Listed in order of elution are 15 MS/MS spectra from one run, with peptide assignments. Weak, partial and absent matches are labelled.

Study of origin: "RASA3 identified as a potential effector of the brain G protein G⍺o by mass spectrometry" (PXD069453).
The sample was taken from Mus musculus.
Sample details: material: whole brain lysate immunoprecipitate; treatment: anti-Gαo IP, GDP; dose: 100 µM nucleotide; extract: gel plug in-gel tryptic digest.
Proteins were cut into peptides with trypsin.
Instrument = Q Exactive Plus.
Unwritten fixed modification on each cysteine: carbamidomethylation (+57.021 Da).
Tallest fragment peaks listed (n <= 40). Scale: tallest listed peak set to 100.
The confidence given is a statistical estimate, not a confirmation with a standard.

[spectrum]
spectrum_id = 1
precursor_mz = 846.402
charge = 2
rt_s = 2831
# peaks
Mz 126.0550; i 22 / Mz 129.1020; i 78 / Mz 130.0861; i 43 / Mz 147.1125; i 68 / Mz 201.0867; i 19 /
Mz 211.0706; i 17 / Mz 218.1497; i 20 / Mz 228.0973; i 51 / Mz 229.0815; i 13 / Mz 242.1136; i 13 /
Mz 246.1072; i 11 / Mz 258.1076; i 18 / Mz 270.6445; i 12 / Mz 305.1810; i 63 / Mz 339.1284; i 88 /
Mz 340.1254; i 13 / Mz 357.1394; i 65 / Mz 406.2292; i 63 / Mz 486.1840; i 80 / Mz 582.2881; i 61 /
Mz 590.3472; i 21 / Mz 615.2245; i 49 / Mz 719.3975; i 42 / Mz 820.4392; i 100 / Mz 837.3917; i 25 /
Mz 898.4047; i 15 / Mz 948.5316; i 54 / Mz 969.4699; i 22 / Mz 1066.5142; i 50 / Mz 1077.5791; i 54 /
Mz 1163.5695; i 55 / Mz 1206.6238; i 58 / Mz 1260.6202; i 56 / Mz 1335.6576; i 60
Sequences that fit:
1. (+26.02)-DSQEEEKTEALTSAK | fairly high, 90%
Labelled peaks: 129.1020: y1-18, 130.0861: y1-17, 147.1125: y1, 201.0867: a2, 211.0706: b2-18, 218.1497: y2, 229.0815: b2, 258.1076: internal QE, 305.1810: y3, 339.1284: b3-18, 357.1394: b3, 406.2292: y4, 486.1840: b4, 590.3472: y6, 615.2245: b5, 719.3975: y7, 820.4392: y8, 837.3917: parent-18(2+), 948.5316: y9, 1077.5791: y10, 1206.6238: y11, 1335.6576: y12

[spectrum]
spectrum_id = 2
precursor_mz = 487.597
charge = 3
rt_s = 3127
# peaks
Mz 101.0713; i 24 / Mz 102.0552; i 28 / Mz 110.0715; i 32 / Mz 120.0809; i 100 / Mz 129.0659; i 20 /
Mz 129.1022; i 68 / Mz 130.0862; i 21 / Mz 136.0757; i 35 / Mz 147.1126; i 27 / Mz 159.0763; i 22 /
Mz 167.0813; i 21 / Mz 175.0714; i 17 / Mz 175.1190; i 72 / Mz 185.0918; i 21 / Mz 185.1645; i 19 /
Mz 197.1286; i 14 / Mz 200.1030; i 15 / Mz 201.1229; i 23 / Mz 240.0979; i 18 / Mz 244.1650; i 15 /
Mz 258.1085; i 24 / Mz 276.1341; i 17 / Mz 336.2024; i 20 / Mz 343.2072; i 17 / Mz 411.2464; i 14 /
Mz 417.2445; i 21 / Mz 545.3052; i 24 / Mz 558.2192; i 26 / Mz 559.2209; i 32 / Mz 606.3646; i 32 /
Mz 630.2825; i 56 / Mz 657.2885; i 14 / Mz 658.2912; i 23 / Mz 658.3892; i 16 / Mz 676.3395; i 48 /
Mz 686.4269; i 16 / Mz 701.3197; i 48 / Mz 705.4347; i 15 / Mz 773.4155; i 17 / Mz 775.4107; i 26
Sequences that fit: none found

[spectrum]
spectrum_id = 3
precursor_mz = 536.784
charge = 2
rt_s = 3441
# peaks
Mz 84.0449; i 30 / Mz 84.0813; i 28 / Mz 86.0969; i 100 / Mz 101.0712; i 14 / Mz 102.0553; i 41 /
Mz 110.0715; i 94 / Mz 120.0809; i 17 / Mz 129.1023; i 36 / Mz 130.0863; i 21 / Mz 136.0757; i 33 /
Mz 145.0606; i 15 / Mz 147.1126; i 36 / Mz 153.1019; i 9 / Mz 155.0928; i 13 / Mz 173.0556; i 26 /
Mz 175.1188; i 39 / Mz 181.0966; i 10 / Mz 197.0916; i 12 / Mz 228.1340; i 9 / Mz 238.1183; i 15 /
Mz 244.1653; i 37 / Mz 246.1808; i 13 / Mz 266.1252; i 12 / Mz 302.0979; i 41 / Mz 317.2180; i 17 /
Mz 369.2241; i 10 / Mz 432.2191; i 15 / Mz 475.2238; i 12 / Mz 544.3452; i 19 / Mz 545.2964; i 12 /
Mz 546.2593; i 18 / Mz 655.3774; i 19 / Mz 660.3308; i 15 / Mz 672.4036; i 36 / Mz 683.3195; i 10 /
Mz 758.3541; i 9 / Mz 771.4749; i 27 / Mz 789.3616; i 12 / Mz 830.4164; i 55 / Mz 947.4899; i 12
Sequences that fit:
1. (+27.99)-SGEVQNLAVK | low, 55%
2. S(+27.99)GEVQNLAVK | very low, 25%
Labelled peaks, taking the likeliest candidate: 84.0449: imm(E-18), 84.0813: imm(K-17), 86.0969: imm(L/I), 101.0712: imm(Q), 102.0553: imm(E), 129.1023: y1-18, 130.0863: y1-17, 145.0606: a2, 147.1126: y1, 173.0556: b2, 246.1808: y2, 302.0979: b3, 317.2180: y3, 544.3452: y5, 655.3774: y6-17, 672.4036: y6, 771.4749: y7

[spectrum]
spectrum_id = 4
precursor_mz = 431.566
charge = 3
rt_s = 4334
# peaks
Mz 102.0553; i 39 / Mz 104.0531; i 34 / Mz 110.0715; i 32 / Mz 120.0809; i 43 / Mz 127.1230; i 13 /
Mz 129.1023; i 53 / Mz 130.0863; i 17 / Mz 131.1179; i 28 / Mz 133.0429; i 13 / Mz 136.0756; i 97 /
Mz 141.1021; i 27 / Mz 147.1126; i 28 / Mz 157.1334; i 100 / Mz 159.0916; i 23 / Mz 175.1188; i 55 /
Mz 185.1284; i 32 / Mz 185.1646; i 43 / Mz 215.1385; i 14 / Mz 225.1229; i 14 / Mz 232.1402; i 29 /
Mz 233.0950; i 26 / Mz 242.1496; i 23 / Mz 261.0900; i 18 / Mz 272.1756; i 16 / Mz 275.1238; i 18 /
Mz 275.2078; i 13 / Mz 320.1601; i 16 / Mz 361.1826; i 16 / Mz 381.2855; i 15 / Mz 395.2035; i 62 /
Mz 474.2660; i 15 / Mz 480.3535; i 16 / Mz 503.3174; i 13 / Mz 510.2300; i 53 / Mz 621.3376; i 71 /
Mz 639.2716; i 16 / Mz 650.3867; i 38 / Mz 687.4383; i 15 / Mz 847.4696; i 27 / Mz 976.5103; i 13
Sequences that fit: not identified

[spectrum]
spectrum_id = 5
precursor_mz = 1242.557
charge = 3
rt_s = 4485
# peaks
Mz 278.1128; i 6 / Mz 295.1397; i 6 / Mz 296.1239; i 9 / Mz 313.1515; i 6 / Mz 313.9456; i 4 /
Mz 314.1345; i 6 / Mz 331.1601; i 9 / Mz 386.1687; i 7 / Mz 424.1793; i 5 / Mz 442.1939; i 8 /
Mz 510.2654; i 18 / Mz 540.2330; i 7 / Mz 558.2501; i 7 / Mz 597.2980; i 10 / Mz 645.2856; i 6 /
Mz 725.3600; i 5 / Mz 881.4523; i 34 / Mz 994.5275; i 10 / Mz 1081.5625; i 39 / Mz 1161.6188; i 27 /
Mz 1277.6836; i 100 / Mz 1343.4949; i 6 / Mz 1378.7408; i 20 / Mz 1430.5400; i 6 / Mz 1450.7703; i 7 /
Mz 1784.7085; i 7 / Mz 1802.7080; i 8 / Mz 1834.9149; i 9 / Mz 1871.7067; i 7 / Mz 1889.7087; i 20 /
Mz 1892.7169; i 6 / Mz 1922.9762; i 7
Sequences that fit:
1. ETTQPETCDGHGCETVSPSNSATPVSLGVQSPEHK picked at isotope +2 | fairly high, 90%
Labelled peaks: 295.1397: internal QSP-18, 313.1515: internal QSP, 314.1345: b3-18, 331.1601: internal TTQ, 386.1687: internal SPSN, 442.1939: b4-18, 510.2654: y4, 540.2330: b5-17, 558.2501: internal PSNSAT, 597.2980: y5, 725.3600: y6, 881.4523: y8, 994.5275: y9, 1081.5625: y10, 1277.6836: y12, 1378.7408: y13, 1784.7085: b16-18, 1802.7080: b16, 1834.9149: y18, 1871.7067: b17-18, 1889.7087: b17

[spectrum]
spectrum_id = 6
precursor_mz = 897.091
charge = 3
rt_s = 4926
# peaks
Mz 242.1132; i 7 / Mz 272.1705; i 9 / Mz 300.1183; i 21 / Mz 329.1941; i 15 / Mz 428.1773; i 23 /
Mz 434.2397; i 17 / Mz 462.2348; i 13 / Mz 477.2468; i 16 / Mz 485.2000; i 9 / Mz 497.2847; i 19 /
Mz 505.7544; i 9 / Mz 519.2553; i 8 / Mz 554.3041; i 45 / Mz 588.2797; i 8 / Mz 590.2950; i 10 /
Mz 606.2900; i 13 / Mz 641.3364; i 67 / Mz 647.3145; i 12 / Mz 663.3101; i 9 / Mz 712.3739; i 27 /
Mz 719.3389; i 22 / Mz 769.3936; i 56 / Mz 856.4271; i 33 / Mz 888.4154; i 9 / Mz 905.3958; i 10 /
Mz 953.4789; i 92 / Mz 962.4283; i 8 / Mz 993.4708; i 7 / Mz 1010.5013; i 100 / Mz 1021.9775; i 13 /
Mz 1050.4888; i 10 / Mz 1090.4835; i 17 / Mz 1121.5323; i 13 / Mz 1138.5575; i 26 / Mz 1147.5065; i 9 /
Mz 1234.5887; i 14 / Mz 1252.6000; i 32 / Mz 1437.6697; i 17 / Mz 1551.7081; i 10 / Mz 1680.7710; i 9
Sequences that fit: no peptide assigned

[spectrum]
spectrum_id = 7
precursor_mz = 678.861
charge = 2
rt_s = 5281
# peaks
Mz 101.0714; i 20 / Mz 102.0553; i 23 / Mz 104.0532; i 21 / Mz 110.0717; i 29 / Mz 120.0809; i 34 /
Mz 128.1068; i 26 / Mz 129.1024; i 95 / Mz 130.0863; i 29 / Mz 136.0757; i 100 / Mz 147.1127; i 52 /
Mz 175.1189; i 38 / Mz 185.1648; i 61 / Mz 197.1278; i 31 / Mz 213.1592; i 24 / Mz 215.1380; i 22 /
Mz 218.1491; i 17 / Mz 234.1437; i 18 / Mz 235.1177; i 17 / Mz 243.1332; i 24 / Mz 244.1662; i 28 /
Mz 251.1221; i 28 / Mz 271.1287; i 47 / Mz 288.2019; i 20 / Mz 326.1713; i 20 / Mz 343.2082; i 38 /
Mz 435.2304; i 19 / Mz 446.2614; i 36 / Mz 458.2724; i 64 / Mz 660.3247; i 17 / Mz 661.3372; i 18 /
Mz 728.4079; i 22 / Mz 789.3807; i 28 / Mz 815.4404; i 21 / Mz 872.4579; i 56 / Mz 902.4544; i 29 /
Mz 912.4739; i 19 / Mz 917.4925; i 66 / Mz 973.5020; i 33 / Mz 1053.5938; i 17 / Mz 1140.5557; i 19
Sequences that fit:
1. (+42.01)-LDLTGSGGTAVPAR | medium, 80%
Labelled peaks: 128.1068: a1, 175.1189: y1, 243.1332: a2, 271.1287: b2, 343.2082: y3, 728.4079: y8, 815.4404: y9, 872.4579: y10, 973.5020: y11

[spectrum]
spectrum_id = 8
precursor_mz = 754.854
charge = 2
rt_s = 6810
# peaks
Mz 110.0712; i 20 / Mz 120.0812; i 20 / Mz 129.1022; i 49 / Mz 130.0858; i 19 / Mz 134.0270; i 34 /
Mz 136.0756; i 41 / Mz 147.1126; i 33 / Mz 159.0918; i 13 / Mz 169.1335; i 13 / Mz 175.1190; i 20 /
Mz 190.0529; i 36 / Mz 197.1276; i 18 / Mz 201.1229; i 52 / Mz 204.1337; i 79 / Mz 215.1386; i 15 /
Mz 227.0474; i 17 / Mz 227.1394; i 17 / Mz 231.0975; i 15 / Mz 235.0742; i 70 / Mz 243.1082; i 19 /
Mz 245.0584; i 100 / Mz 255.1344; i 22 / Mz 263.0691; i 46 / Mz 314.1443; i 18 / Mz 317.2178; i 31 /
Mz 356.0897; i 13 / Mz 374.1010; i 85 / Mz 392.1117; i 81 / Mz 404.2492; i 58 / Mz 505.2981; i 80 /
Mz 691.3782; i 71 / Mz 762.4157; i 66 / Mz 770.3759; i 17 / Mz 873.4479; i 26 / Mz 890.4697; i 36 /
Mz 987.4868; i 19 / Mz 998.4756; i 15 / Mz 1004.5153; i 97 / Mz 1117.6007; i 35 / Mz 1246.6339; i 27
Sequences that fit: no peptide assigned

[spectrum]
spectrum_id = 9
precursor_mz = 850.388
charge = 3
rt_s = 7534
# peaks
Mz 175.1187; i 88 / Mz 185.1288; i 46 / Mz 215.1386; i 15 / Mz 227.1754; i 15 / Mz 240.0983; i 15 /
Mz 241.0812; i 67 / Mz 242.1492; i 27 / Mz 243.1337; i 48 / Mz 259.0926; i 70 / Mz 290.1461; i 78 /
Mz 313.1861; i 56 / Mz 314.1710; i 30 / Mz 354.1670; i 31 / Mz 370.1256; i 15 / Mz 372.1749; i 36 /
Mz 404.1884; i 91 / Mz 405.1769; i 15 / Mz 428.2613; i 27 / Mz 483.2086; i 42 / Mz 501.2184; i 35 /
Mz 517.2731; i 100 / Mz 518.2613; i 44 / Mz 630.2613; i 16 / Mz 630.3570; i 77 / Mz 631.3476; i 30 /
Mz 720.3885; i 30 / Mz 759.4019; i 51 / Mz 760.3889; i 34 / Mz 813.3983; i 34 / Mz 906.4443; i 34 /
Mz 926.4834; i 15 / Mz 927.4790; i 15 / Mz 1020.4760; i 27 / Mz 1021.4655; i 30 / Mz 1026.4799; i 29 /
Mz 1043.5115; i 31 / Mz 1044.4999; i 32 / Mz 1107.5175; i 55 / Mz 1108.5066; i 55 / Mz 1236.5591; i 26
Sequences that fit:
1. IAQLEEELEEEQ(+0.98)SNM(+15.99)ELLNDR | low, 50%
2. IAQLEEELEEEQSN(+0.98)M(+15.99)ELLNDR | low, 45%
Labelled peaks, taking the likeliest candidate: 175.1187: y1, 185.1288: b2, 215.1386: internal LE-28, 227.1754: internal LL, 241.0812: internal EE-18, 242.1492: internal QL, 243.1337: internal LE, 259.0926: internal EE, 290.1461: y2, 313.1861: b3, 354.1670: internal LEE-18, 372.1749: internal LEE, 404.1884: y3, 501.2184: internal LEEE, 517.2731: y4, 630.3570: y5, 759.4019: y6, 813.3983: b7, 906.4443: y7, 926.4834: b8, 927.4790: b8 13C, 1020.4760: y8, 1043.5115: y9-64, 1107.5175: y9, 1236.5591: y10

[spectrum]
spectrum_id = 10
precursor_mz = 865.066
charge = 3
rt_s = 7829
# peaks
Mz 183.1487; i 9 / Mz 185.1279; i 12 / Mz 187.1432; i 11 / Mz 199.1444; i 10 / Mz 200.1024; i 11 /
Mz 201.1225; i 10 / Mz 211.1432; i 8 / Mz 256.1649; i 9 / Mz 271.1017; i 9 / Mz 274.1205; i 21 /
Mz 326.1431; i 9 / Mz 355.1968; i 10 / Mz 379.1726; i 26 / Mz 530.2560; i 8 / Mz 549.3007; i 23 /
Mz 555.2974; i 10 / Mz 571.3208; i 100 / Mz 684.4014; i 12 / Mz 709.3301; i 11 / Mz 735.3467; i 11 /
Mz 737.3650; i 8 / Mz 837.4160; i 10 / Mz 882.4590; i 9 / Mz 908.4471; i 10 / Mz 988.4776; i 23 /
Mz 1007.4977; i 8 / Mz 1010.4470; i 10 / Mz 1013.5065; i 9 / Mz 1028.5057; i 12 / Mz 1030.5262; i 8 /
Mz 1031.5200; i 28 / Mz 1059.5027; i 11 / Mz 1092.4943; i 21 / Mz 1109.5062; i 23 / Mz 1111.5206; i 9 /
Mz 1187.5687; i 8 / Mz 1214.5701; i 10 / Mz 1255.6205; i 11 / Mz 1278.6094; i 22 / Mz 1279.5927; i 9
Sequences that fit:
1. YTEHSTVGLAQQWDQ(+0.98)LDQLGM(+15.99)R | low, 60%
Labelled peaks: 379.1726: y3, 530.2560: b10(2+), 735.3467: y6, 988.4776: b9, 1059.5027: b10, 1092.4943: y9, 1187.5687: b11, 1214.5701: y10-64

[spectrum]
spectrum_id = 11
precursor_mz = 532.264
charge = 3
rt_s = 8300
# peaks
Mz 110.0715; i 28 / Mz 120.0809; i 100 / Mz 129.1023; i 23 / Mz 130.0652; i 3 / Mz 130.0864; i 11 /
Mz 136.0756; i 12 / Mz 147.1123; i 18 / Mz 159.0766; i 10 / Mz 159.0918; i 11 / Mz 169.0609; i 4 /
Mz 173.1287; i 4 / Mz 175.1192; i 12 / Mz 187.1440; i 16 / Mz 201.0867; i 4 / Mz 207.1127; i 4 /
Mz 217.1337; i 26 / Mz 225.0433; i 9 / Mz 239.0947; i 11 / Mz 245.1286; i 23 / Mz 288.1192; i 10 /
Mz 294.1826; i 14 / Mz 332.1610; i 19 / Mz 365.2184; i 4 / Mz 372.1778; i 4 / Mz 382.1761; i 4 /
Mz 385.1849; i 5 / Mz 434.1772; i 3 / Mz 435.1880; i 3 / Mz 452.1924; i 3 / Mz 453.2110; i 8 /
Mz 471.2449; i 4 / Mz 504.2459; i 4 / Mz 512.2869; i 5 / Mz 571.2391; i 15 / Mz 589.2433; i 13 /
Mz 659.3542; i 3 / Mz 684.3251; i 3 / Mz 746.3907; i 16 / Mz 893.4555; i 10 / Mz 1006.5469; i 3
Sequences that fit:
1. (+42.01)-SGQHHIFSFFAFK | fairly high, 90%
Labelled peaks: 110.0715: imm(H), 120.0809: imm(F), 129.1023: y1-18, 130.0864: y1-17, 147.1123: y1, 159.0766: a2, 169.0609: b2-18, 294.1826: y2, 365.2184: y3, 382.1761: internal FSF, 434.1772: b4-18, 452.1924: b4, 453.2110: internal SFFA, 512.2869: y4, 571.2391: b5-18, 589.2433: b5, 659.3542: y5, 684.3251: b6-18, 746.3907: y6, 893.4555: y7, 1006.5469: y8

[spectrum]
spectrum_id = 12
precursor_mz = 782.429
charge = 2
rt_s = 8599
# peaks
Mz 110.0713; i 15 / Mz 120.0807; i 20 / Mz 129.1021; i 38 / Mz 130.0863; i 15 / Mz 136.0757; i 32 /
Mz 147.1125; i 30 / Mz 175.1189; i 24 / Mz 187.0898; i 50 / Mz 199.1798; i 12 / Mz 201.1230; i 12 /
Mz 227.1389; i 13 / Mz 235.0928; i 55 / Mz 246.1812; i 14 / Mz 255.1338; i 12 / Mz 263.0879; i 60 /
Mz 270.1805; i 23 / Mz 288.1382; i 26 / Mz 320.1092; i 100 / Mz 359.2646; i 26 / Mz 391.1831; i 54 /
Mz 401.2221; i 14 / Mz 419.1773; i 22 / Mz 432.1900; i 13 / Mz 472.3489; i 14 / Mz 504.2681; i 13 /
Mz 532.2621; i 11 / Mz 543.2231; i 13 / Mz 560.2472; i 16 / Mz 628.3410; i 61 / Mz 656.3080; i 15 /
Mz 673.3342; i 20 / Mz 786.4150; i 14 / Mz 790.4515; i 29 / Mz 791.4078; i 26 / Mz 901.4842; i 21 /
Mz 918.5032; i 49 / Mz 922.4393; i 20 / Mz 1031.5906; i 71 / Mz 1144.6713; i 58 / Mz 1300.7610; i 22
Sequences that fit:
1. MMGVLLQCSAILVK picked at isotope +1 | high, 99%
Labelled peaks: 129.1021: y1-18, 130.0863: y1-17, 147.1125: y1, 235.0928: a2, 246.1812: y2, 263.0879: b2, 270.1805: internal GVL, 288.1382: internal MGV, 320.1092: b3, 359.2646: y3, 391.1831: a4, 401.2221: internal MGVL, 419.1773: b4, 432.1900: internal CSAI, 472.3489: y4, 504.2681: a5, 532.2621: b5, 790.4515: y7, 901.4842: y8-17, 918.5032: y8, 1031.5906: y9, 1144.6713: y10, 1300.7610: y12

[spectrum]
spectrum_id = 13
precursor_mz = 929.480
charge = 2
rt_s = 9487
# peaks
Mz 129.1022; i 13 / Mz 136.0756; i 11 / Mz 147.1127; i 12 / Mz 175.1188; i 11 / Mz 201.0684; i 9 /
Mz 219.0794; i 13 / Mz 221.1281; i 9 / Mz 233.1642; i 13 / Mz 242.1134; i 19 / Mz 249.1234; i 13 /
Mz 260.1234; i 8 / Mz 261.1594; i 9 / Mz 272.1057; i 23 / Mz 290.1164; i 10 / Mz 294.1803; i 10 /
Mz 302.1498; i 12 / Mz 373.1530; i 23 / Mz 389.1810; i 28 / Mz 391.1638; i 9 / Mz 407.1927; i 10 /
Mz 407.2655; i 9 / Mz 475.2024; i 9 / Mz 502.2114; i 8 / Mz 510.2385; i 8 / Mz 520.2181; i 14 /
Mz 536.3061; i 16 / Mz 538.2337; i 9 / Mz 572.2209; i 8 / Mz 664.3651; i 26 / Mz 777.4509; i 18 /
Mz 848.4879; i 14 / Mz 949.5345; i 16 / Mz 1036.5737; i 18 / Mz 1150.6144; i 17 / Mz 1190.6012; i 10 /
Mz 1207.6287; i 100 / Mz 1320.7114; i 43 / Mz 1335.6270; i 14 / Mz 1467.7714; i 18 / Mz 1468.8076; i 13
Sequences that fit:
1. MSATFIGNSTAIQELFK | fairly high, 90%
Labelled peaks: 129.1022: y1-18, 147.1127: y1, 201.0684: b2-18, 219.0794: b2, 221.1281: internal TF-28, 233.1642: internal FI-28, 242.1134: internal SAT-18, 249.1234: internal TF, 260.1234: internal SAT, 261.1594: internal FI, 272.1057: b3-18, 290.1164: b3, 294.1803: y2, 373.1530: b4-18, 391.1638: b4, 407.1927: internal SATF, 407.2655: y3, 510.2385: a5, 520.2181: b5-18, 536.3061: y4, 538.2337: b5, 664.3651: y5, 777.4509: y6, 848.4879: y7, 949.5345: y8, 1036.5737: y9, 1150.6144: y10, 1190.6012: y11-17, 1207.6287: y11, 1320.7114: y12, 1467.7714: y13

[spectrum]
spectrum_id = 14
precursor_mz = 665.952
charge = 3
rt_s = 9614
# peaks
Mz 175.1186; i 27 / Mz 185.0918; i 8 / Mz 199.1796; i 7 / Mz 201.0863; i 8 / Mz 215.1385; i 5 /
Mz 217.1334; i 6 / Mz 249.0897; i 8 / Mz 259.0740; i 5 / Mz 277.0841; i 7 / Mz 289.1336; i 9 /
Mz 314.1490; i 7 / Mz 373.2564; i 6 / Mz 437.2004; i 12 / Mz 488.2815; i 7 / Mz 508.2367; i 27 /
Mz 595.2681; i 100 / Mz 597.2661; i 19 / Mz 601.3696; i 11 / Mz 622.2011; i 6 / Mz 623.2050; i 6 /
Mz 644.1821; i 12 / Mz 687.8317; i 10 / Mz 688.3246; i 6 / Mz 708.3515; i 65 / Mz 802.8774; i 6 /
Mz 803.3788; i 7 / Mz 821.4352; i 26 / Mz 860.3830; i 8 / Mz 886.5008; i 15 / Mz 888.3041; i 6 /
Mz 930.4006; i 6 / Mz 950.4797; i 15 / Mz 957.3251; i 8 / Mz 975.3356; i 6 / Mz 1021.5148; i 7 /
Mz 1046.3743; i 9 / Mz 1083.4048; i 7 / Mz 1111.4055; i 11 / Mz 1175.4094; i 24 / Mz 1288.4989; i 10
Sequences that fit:
1. M(+15.99)EDTEPFSAELLSAMMR and a sodium ion in place of a proton (+21.982 Da), position not fixed by the fragments | fairly high, 90%
Labelled peaks: 175.1186: y1, 201.0863: internal AE, 249.0897: a2, 259.0740: b2-18, 277.0841: b2, 289.1336: y2-17, 437.2004: y3, 508.2367: y4, 595.2681: y5, 644.1821: b5, 708.3515: y6, 802.8774: y14(2+), 803.3788: y14(2+) 13C, 821.4352: y7, 860.3830: y15(2+), 888.3041: b7, 950.4797: y8, 957.3251: b8-18, 975.3356: b8, 1021.5148: y9, 1046.3743: b9, 1175.4094: b10, 1288.4989: b11

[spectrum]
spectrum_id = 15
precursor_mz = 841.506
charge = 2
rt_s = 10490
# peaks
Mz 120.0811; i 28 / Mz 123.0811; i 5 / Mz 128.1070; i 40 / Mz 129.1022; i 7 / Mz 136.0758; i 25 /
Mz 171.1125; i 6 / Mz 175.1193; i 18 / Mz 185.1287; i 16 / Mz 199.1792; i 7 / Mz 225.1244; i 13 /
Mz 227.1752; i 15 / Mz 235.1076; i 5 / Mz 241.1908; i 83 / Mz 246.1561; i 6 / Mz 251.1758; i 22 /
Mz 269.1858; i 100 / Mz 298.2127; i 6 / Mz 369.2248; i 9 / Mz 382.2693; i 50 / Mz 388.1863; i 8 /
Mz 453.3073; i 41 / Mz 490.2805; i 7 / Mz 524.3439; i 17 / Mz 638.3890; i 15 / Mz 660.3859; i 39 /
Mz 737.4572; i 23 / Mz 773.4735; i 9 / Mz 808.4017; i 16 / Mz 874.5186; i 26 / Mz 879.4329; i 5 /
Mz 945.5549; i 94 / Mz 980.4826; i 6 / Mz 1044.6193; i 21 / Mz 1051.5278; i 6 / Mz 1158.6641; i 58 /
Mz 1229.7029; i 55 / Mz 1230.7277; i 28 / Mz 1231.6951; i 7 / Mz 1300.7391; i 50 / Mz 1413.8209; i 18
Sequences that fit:
1. (+42.01)-LLLAANVATLGLLMAR | fairly high, 85%
Labelled peaks: 128.1070: a1, 171.1125: internal VA, 175.1193: y1, 185.1287: internal LA, 199.1792: internal LL-28, 227.1752: internal LL, 241.1908: a2, 246.1561: y2, 251.1758: b2-18, 269.1858: b2, 298.2127: internal LLA, 382.2693: b3, 453.3073: b4, 490.2805: y4, 524.3439: b5, 638.3890: b6, 660.3859: y6, 737.4572: b7, 773.4735: y7, 874.5186: y8, 945.5549: y9, 1044.6193: y10, 1158.6641: y11, 1229.7029: y12, 1300.7391: y13, 1413.8209: y14